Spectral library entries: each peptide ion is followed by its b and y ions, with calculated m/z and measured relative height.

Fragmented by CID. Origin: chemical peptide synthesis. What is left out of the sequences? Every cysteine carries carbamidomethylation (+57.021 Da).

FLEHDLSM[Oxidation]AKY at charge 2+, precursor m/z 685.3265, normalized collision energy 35
Mz = 261.1598, I = 11, annotation = b2
Mz = 310.1761, I = 13, annotation = y2
Mz = 378.1898, I = 1, annotation = b6++
Mz = 381.2133, I = 8, annotation = y3
Mz = 390.2024, I = 5, annotation = b3
Mz = 421.7058, I = 1, annotation = b7++
Mz = 490.7289, I = 27, annotation = y8++
Mz = 495.2235, I = 5, annotation = b8++
Mz = 527.2612, I = 15, annotation = b4
Mz = 528.2487, I = 12, annotation = y4
Mz = 530.7421, I = 4, annotation = b9++
Mz = 555.2502, I = 24, annotation = y9++
Mz = 594.7896, I = 37, annotation = b10++
Mz = 611.7922, I = 17, annotation = y10++
Mz = 615.2807, I = 22, annotation = y5
Mz = 642.2882, I = 29, annotation = b5
Mz = 728.3647, I = 24, annotation = y6
Mz = 755.3723, I = 26, annotation = b6
Mz = 842.4043, I = 12, annotation = b7
Mz = 843.3917, I = 34, annotation = y7
Mz = 980.4506, I = 35, annotation = y8
Mz = 989.4397, I = 25, annotation = b8
Mz = 1060.4768, I = 100, annotation = b9
Mz = 1109.4932, I = 19, annotation = y9
Mz = 1188.5718, I = 4, annotation = b10
Mz = 1222.5773, I = 1, annotation = y10

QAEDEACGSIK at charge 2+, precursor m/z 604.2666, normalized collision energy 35
Mz = 200.1030, I = 5, annotation = b2
Mz = 260.1969, I = 9, annotation = y2
Mz = 318.1627, I = 1, annotation = y6++
Mz = 329.1456, I = 5, annotation = b3
Mz = 347.2289, I = 9, annotation = y3
Mz = 382.6840, I = 1, annotation = y7++
Mz = 404.2504, I = 56, annotation = y4
Mz = 440.1975, I = 3, annotation = y8++
Mz = 444.1725, I = 4, annotation = b4
Mz = 504.7188, I = 13, annotation = y9++
Mz = 540.2373, I = 3, annotation = y10++
Mz = 564.2810, I = 78, annotation = y5
Mz = 573.2151, I = 6, annotation = b5
Mz = 635.3181, I = 100, annotation = y6
Mz = 644.2522, I = 10, annotation = b6
Mz = 764.3607, I = 33, annotation = y7
Mz = 804.2828, I = 2, annotation = b7
Mz = 861.3043, I = 5, annotation = b8
Mz = 879.3876, I = 40, annotation = y8
Mz = 948.3364, I = 2, annotation = b9
Mz = 1008.4302, I = 31, annotation = y9
Mz = 1061.4204, I = 3, annotation = b10
Mz = 1079.4674, I = 2, annotation = y10

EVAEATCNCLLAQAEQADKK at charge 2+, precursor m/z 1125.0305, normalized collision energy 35
Mz = 390.2347, I = 6, annotation = y3
Mz = 429.1980, I = 3, annotation = b4
Mz = 461.2718, I = 12, annotation = y4
Mz = 500.2351, I = 6, annotation = b5
Mz = 551.2986, I = 3, annotation = y10++
Mz = 589.3304, I = 16, annotation = y5
Mz = 601.2828, I = 6, annotation = b6
Mz = 687.8559, I = 12, annotation = y12++
Mz = 718.3730, I = 19, annotation = y6
Mz = 761.3134, I = 6, annotation = b7
Mz = 789.4101, I = 46, annotation = y7
Mz = 824.8927, I = 17, annotation = y14++
Mz = 875.3564, I = 42, annotation = b8
Mz = 875.4166, I = 42, annotation = y15++
Mz = 910.9351, I = 35, annotation = y16++
Mz = 917.4687, I = 26, annotation = y8
Mz = 988.5058, I = 100, annotation = y9
Mz = 1010.9750, I = 26, annotation = y18++
Mz = 1035.3870, I = 14, annotation = b9
Mz = 1051.9777, I = 6, annotation = b19++
Mz = 1060.5092, I = 16, annotation = y19++
Mz = 1101.5898, I = 51, annotation = y10
Mz = 1148.4711, I = 8, annotation = b10
Mz = 1214.6740, I = 27, annotation = y11
Mz = 1261.5552, I = 9, annotation = b11
Mz = 1332.5923, I = 7, annotation = b12
Mz = 1374.7046, I = 17, annotation = y12
Mz = 1460.6509, I = 8, annotation = b13
Mz = 1488.7476, I = 26, annotation = y13
Mz = 1531.6880, I = 6, annotation = b14
Mz = 1648.7782, I = 27, annotation = y14
Mz = 1660.7306, I = 12, annotation = b15
Mz = 1749.8258, I = 15, annotation = y15
Mz = 1788.7891, I = 3, annotation = b16
Mz = 1820.8629, I = 5, annotation = y16
Mz = 1859.8262, I = 5, annotation = b17
Mz = 1974.8531, I = 9, annotation = b18

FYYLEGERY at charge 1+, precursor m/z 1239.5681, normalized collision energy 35
Mz = 467.2249, I = 3, annotation = y3
Mz = 474.2024, I = 18, annotation = b3
Mz = 524.2463, I = 100, annotation = y4
Mz = 587.2864, I = 4, annotation = b4
Mz = 653.2889, I = 9, annotation = y5
Mz = 716.3290, I = 8, annotation = b5
Mz = 766.3730, I = 11, annotation = y6
Mz = 773.3505, I = 4, annotation = b6
Mz = 902.3931, I = 9, annotation = b7
Mz = 929.4363, I = 16, annotation = y7
Mz = 1058.4941, I = 92, annotation = b8
Mz = 1092.4996, I = 8, annotation = y8

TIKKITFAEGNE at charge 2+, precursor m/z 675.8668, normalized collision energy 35
Mz = 215.1390, I = 8, annotation = b2
Mz = 262.1034, I = 10, annotation = y2
Mz = 319.1248, I = 14, annotation = y3
Mz = 343.2340, I = 5, annotation = b3
Mz = 448.1674, I = 21, annotation = y4
Mz = 452.2867, I = 2, annotation = b8++
Mz = 471.3289, I = 25, annotation = b4
Mz = 504.7535, I = 3, annotation = y9++
Mz = 516.8080, I = 18, annotation = b9++
Mz = 519.2045, I = 37, annotation = y5
Mz = 545.3188, I = 10, annotation = b10++
Mz = 568.8010, I = 100, annotation = y10++
Mz = 584.4130, I = 59, annotation = b5
Mz = 602.3402, I = 61, annotation = b11++
Mz = 625.3430, I = 10, annotation = y11++
Mz = 666.2729, I = 25, annotation = y6
Mz = 685.4607, I = 23, annotation = b6
Mz = 767.3206, I = 32, annotation = y7
Mz = 832.5291, I = 45, annotation = b7
Mz = 880.4047, I = 10, annotation = y8
Mz = 903.5662, I = 47, annotation = b8
Mz = 1008.4996, I = 39, annotation = y9
Mz = 1032.6088, I = 44, annotation = b9
Mz = 1089.6302, I = 13, annotation = b10
Mz = 1136.5946, I = 35, annotation = y10
Mz = 1203.6732, I = 3, annotation = b11

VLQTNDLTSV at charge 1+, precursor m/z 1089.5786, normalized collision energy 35
Mz = 341.2183, I = 3, annotation = b3
Mz = 442.2660, I = 19, annotation = b4
Mz = 556.3090, I = 8, annotation = b5
Mz = 648.3199, I = 6, annotation = y6
Mz = 671.3359, I = 32, annotation = b6
Mz = 749.3676, I = 48, annotation = y7
Mz = 784.4199, I = 80, annotation = b7
Mz = 877.4261, I = 44, annotation = y8
Mz = 885.4677, I = 100, annotation = b8
Mz = 972.4996, I = 93, annotation = b9
Mz = 990.5102, I = 12, annotation = y9

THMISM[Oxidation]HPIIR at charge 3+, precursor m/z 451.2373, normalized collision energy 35
Mz = 175.1190, I = 4, annotation = y1
Mz = 201.1472, I = 52, annotation = y3++
Mz = 239.1139, I = 27, annotation = b2
Mz = 242.1228, I = 1, annotation = b4++
Mz = 249.6736, I = 15, annotation = y4++
Mz = 288.2030, I = 3, annotation = y2
Mz = 318.2030, I = 5, annotation = y5++
Mz = 370.1544, I = 10, annotation = b3
Mz = 391.7207, I = 3, annotation = y6++
Mz = 401.2871, I = 5, annotation = y3
Mz = 427.6860, I = 20, annotation = b7++
Mz = 435.2367, I = 17, annotation = y7++
Mz = 476.2124, I = 4, annotation = b8++
Mz = 483.2384, I = 4, annotation = b4
Mz = 491.7787, I = 23, annotation = y8++
Mz = 498.3398, I = 36, annotation = y4
Mz = 532.7545, I = 1, annotation = b9++
Mz = 557.2990, I = 100, annotation = y9++
Mz = 570.2704, I = 2, annotation = b5
Mz = 589.2964, I = 3, annotation = b10++
Mz = 625.8284, I = 1, annotation = y10++
Mz = 635.3987, I = 4, annotation = y5
Mz = 717.3058, I = 3, annotation = b6
Mz = 782.4341, I = 1, annotation = y6
Mz = 854.3647, I = 3, annotation = b7
Mz = 869.4662, I = 2, annotation = y7
Mz = 982.5502, I = 1, annotation = y8

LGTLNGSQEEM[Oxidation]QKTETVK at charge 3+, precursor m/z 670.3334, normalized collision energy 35
Mz = 246.1812, I = 1, annotation = y2
Mz = 272.1605, I = 6, annotation = b3
Mz = 289.1632, I = 1, annotation = y5++
Mz = 347.2289, I = 2, annotation = y3
Mz = 353.2107, I = 1, annotation = y6++
Mz = 385.2445, I = 2, annotation = b4
Mz = 476.2715, I = 1, annotation = y4
Mz = 490.7577, I = 3, annotation = y8++
Mz = 499.2875, I = 3, annotation = b5
Mz = 555.2790, I = 10, annotation = y9++
Mz = 556.3090, I = 4, annotation = b6
Mz = 577.3192, I = 3, annotation = y5
Mz = 643.3409, I = 16, annotation = b7
Mz = 683.8296, I = 5, annotation = y11++
Mz = 705.4141, I = 2, annotation = y6
Mz = 716.8405, I = 1, annotation = b13++
Mz = 727.3456, I = 14, annotation = y12++
Mz = 755.8563, I = 56, annotation = y13++
Mz = 767.3643, I = 1, annotation = b14++
Mz = 771.3995, I = 1, annotation = b8
Mz = 812.8778, I = 100, annotation = y14++
Mz = 833.4727, I = 3, annotation = y7
Mz = 869.4198, I = 29, annotation = y15++
Mz = 882.4094, I = 2, annotation = b16++
Mz = 900.4421, I = 1, annotation = b9
Mz = 919.9437, I = 16, annotation = y16++
Mz = 931.9437, I = 1, annotation = b17++
Mz = 948.4544, I = 23, annotation = y17++
Mz = 980.5081, I = 1, annotation = y8
Mz = 1029.4847, I = 1, annotation = b10
Mz = 1109.5507, I = 1, annotation = y9
Mz = 1176.5201, I = 1, annotation = b11
Mz = 1304.5787, I = 1, annotation = b12
Mz = 1432.6737, I = 1, annotation = b13

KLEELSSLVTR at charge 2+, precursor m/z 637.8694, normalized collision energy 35
Mz = 242.1863, I = 9, annotation = b2
Mz = 276.1666, I = 7, annotation = y2
Mz = 307.1814, I = 1, annotation = b5++
Mz = 371.2289, I = 8, annotation = b3
Mz = 375.2350, I = 7, annotation = y3
Mz = 488.3191, I = 9, annotation = y4
Mz = 500.2715, I = 9, annotation = b4
Mz = 500.2897, I = 9, annotation = b9++
Mz = 517.2798, I = 1, annotation = y9++
Mz = 573.8219, I = 2, annotation = y10++
Mz = 575.3511, I = 24, annotation = y5
Mz = 613.3555, I = 24, annotation = b5
Mz = 662.3832, I = 86, annotation = y6
Mz = 700.3876, I = 4, annotation = b6
Mz = 775.4672, I = 58, annotation = y7
Mz = 787.4196, I = 3, annotation = b7
Mz = 900.5037, I = 6, annotation = b8
Mz = 904.5098, I = 61, annotation = y8
Mz = 999.5721, I = 11, annotation = b9
Mz = 1033.5524, I = 100, annotation = y9
Mz = 1100.6198, I = 5, annotation = b10
Mz = 1146.6365, I = 76, annotation = y10

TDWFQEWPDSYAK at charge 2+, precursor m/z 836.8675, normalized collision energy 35
Mz = 381.2133, I = 3, annotation = y3
Mz = 403.1612, I = 12, annotation = b3
Mz = 433.7058, I = 1, annotation = y7++
Mz = 468.2453, I = 4, annotation = y4
Mz = 498.2271, I = 1, annotation = y8++
Mz = 550.2296, I = 9, annotation = b4
Mz = 562.2563, I = 1, annotation = y9++
Mz = 583.2722, I = 4, annotation = y5
Mz = 635.7906, I = 1, annotation = y10++
Mz = 678.2882, I = 11, annotation = b5
Mz = 680.3250, I = 100, annotation = y6
Mz = 728.8303, I = 32, annotation = y11++
Mz = 786.3437, I = 2, annotation = y12++
Mz = 807.3308, I = 36, annotation = b6
Mz = 866.4043, I = 64, annotation = y7
Mz = 993.4101, I = 47, annotation = b7
Mz = 995.4469, I = 37, annotation = y8
Mz = 1090.4629, I = 3, annotation = b8
Mz = 1123.5055, I = 29, annotation = y9
Mz = 1205.4899, I = 3, annotation = b9
Mz = 1270.5739, I = 18, annotation = y10
Mz = 1292.5219, I = 4, annotation = b10
Mz = 1455.5852, I = 5, annotation = b11
Mz = 1456.6532, I = 4, annotation = y11
Mz = 1526.6223, I = 5, annotation = b12